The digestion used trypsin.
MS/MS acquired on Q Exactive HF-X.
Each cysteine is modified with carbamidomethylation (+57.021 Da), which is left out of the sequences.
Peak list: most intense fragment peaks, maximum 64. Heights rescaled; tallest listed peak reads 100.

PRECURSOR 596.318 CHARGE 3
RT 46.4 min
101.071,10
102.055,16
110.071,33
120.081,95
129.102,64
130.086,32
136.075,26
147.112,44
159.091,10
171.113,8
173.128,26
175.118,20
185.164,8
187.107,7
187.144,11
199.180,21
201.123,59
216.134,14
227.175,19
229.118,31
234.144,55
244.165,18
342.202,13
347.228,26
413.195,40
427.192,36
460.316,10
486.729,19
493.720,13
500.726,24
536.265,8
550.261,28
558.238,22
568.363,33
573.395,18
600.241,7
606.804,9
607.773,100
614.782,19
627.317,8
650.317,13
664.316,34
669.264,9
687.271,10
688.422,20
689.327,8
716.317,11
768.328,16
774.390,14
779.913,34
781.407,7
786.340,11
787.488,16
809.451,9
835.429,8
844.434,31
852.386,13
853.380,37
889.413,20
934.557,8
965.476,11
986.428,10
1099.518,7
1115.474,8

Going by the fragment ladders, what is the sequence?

Charge 3+ and m/z 596.318 put the neutral mass of the precursor at 1785.932 Da.

y series, reading in from the C-terminus, initial value water plus a proton (19.018):
y1 147.112: +128.094 = K
y2 234.144: +87.032 = S
y3 347.228: +113.084 = L/I
y4 460.316: +113.088 = L/I
y5 573.395: +113.079 = L/I
y6 688.422: +115.027 = D
y7 787.488: +99.066 = V
y8 934.557: +147.069 = F
From the end of the y ladder to the whole peptide (MH+): 852.38 = a stretch that the mass alone does not identify

Beginning at a proton (1.007), read the b ions from the N-terminus:
b2 229.118: +228.111 = a mass that would fit D + L/I, or E + V, or M + P
b? 716.317: +487.199 = a stretch that the mass alone does not identify
b? 853.380: +137.063 = H
b? 1099.518: +246.138 = a mass that would fit F + V

Reading, N- to C-terminus: [228.111 Da][487.199 Da]HFVDLLLSK (unresolved stretches are given as masses). L = Leu or Ile.

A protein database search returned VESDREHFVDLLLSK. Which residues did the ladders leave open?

VE accounts for the 228.111 gap (calc. 228.111).
SDRE accounts for the 487.199 gap (calc. 487.203).
Peptide mass: 1785.926 Da (calculated).

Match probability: 99%
Matched peaks: 147.112: y(1); 234.144: y(2); 347.228: y(3); 460.316: y(4); 573.395: y(5); 688.422: y(6); 787.488: y(7); 934.557: y(8); 779.913: y(13)++; 844.434: y(14)++; 229.118: b(2); 716.317: b(6); 853.380: b(7); 427.192: b(7)++; 500.726: b(8)++; 1099.518: b(9); 550.261: b(9)++; 607.773: b(10)++; 664.316: b(11)++; 129.102: y(1)-H2O; 130.086: y(1)-NH3; 216.134: y(2)-H2O; 835.429: y(14)-H2O++; 201.123: a(2); 199.180: internal LL-CO; 227.175: internal LL; 342.202: internal DLL; 102.055: imm. E; 110.071: imm. H; 120.081: imm. F